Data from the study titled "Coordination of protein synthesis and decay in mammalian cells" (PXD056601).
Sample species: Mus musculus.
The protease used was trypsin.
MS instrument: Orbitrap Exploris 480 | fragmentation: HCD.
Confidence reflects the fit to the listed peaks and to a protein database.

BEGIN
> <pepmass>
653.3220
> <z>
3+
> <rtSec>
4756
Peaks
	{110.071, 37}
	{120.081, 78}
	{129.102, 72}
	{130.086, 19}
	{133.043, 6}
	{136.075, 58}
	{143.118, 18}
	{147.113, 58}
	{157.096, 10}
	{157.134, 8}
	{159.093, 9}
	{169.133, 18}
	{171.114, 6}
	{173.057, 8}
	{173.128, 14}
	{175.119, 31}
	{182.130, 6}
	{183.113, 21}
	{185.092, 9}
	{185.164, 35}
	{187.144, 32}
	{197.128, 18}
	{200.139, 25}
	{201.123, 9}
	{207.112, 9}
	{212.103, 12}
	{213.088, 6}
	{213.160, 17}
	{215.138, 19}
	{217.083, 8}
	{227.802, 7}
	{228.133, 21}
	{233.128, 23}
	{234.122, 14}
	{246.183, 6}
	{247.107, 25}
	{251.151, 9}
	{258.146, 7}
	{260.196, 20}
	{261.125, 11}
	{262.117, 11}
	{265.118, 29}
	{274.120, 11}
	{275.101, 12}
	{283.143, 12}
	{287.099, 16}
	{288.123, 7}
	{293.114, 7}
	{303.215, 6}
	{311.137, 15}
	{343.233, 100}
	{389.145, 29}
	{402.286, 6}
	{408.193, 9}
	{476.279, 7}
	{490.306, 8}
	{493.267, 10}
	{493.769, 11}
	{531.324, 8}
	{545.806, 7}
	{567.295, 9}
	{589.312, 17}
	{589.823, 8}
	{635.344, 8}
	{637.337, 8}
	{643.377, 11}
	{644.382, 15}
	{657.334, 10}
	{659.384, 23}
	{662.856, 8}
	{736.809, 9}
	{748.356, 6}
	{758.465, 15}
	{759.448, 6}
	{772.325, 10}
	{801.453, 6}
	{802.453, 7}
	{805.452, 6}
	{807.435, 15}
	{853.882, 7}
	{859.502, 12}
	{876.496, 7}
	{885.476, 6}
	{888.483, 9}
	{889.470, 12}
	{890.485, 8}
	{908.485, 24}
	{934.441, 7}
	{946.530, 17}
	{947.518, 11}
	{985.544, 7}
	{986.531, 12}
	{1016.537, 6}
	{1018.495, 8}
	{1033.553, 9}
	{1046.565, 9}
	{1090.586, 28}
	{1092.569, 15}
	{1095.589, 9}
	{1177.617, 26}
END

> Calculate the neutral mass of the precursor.
1956.944 Da. Working: subtract the proton mass 1.00728 from the m/z, then multiply by 3.

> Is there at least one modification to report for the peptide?
No, none to report.

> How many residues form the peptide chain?
Its length is 17 residues.

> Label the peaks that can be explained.
175.119 y(1)+, 303.215 y(2)+, 402.286 y(3)+, 531.324 y(4)+, 659.384 y(5)+, 758.465 y(6)+, 859.502 y(7)+, 946.530 y(8)+, 1033.553 y(9)+, 1090.586 y(10)+, 545.806 y(10)++, 1177.617 y(11)+, 589.312 y(11)++, 662.856 y(12)++, 293.114 b(2)+, 1016.537 y(9)-NH3+, 275.101 b(2)-H2O+, 389.145 b(3)-H2O+, 265.118 a(2)+, 120.081 Imm-F, 136.075 Imm-Y

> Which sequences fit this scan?
EYNLNFSGSSTVQEVKR
Certainty: 0.99

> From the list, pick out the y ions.
y1, y2, y3, y4, y5, y6, y7, y8, y9, y10, y11 and y12.

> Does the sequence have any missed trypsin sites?
Number missed: 1, directly after K16.

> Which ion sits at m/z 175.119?
m/z 175.119 corresponds to y(1)+, i.e. the last residue (R), charge 1+.

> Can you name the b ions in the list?
b2.